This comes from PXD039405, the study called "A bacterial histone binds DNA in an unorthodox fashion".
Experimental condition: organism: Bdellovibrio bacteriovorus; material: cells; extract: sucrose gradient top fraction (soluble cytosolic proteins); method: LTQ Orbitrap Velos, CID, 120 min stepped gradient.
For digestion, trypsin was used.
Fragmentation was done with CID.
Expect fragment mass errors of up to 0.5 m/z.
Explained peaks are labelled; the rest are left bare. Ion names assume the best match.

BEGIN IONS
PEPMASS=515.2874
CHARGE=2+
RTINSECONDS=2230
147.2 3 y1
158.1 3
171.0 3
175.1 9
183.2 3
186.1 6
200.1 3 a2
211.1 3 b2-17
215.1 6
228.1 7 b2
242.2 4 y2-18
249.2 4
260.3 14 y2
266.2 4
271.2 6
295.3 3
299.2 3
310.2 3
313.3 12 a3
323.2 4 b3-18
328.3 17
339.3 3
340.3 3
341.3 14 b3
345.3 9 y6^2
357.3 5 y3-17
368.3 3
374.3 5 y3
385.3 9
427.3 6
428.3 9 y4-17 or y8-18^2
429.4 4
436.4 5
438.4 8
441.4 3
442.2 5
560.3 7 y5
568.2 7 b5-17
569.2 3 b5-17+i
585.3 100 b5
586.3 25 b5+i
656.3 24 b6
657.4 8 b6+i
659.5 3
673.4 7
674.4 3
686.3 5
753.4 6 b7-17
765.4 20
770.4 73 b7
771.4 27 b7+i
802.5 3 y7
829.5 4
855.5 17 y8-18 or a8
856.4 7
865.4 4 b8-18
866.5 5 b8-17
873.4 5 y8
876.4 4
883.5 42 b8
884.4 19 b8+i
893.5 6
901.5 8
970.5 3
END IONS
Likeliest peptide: RALEDANLK, probability 99%
Modifications: none; Molecular formula: C43H76N14O15; Calculated mass: 1028.5615 Da; Protein: Beta-ketoacyl-[acyl-carrier-protein] synthase III (fabH, A0A150WE27); Residues: 65-73; Protein's organism: Bdellovibrio bacteriovorus; Measured neutral mass: 1028.560 Da; Order not fixed by the main ion series: none